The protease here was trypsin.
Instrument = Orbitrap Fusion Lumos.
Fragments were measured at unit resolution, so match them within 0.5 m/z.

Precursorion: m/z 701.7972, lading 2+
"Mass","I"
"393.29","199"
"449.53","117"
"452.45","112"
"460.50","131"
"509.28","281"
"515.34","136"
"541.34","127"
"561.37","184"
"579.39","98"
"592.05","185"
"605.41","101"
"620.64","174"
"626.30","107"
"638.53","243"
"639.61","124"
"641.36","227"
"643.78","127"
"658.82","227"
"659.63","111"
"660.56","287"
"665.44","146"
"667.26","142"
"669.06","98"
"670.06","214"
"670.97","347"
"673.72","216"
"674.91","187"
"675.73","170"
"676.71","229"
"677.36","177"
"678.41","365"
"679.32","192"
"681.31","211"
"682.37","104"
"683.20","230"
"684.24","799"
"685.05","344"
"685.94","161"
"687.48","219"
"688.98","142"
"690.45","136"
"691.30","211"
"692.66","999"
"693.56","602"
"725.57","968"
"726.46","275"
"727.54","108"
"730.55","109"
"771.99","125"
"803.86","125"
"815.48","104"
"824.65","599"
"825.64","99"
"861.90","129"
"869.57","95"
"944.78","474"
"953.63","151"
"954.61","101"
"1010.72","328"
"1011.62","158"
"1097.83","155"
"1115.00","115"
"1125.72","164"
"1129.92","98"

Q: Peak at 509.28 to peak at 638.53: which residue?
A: It works out to 129.25, which fits glutamate (E) (residue mass 129.04).

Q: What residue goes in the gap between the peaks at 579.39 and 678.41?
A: They sit 99.02 apart, and that matches valine (V) (residue mass 99.07).

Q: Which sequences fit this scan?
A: YGGDGEVSEGYGGR
Match confidence: 0.99

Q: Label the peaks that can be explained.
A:
452.45	y4
509.28	y5
638.53	y6
725.57	y7
824.65	y8
953.63	y9
1010.72	y10
1125.72	y11
592.05	y12++
393.29	b4
579.39	b6
678.41	b7
561.37	b6-H2O
660.56	b7-H2O
692.66	p-H2O++
639.61	y6 isotope
679.32	b7 isotope
726.46	y7 isotope
825.64	y8 isotope
954.61	y9 isotope
1011.62	y10 isotope

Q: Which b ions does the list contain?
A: b4, b6 and b7.